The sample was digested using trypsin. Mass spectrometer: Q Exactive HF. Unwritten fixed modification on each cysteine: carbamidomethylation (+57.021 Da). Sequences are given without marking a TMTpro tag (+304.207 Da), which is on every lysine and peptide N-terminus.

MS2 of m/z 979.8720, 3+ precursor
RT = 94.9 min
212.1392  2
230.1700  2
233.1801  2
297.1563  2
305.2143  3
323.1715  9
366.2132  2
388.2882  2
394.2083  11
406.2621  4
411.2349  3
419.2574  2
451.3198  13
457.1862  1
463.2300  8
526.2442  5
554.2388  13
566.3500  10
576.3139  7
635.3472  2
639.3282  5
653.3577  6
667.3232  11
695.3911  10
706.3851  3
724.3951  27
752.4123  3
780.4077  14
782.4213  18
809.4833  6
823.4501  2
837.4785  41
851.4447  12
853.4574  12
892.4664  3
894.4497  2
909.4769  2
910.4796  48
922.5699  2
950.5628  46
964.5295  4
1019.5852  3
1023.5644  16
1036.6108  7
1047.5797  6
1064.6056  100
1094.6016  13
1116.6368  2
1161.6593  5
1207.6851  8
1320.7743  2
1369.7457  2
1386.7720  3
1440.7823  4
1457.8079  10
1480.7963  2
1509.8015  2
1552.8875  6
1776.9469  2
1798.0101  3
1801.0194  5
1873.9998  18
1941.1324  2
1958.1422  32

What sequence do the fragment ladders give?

The precursor's neutral mass is 2936.594 Da, given m/z 979.8720 and charge 3+.

y series, C-terminal residue first, counted from water plus a proton (19.018):
y1 451.3198: +432.3020 = K(+304.21)
y2 566.3500: +115.0302 = D
y3 695.3911: +129.0411 = E
y4 782.4213: +87.0302 = S
y5 853.4574: +71.0361 = A
y6 910.4796: +57.0222 = G
y7 1023.5644: +113.0848 = L/I
y8 1094.6016: +71.0372 = A
y9 1207.6851: +113.0835 = L/I
y10 1320.7743: +113.0892 = L/I
y11 1480.7963: +160.0220 = C(+57.02)
y ion 1776.9469: +296.1506 = a gap, not read here
y ion 1873.9998: +97.0529 = P
Last y ion to whole peptide (MH+): 1063.60 = a gap, not read here

b ladder, starting at 1.007 for a proton, read from the N-terminus:
b1 419.2574: +418.2501 = N with the terminal +304.21
b3 653.3577: +234.1003 = a gap consistent with A + Y, or F + S, or H + P
b4 724.3951: +71.0374 = A
b5 837.4785: +113.0834 = L/I
b6 950.5628: +113.0843 = L/I
b7 1064.6056: +114.0428 = N
b8 1161.6593: +97.0537 = P
b10 1386.7720: +225.1127 = a gap consistent with P + Q
b11 1457.8079: +71.0359 = A

So far the sequence reads N{234.1003}ALLNP{225.1127}ACLLALGASEDK, with masses in place of the unread parts. Mass does not tell L from I, so L stands for either.

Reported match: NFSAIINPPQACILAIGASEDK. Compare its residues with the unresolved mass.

234.1003: FS, 234.100 by calculation
225.1127: PQ, 225.111 by calculation
Calculated mass 2936.593 Da; observed 2936.594 Da.

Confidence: 99%
Assignments: 297.1563 internal PQA, 305.2143 intact tag, 323.1715 internal PPQ, 394.2083 internal PPQA, 419.2574 b1, 451.3198 y1, 457.1862 internal PQAC, 554.2388 internal PPQAC, 566.3500 y2, 635.3472 b3-H2O, 653.3577 b3, 667.3232 internal PPQACI, 695.3911 y3, 706.3851 b4-H2O, 724.3951 b4, 782.4213 y4, 809.4833 a5, 837.4785 b5, 853.4574 y5, 892.4664 y6-H2O, 910.4796 y6, 922.5699 a6, 950.5628 b6, 1023.5644 y7, 1036.6108 a7, 1047.5797 b7-NH3, 1064.6056 b7, 1094.6016 y8, 1161.6593 b8, 1207.6851 y9, 1320.7743 y10, 1369.7457 b10-NH3, 1386.7720 b10, 1440.7823 b11-NH3, 1457.8079 b11, 1480.7963 y11, 1776.9469 y14, 1873.9998 y15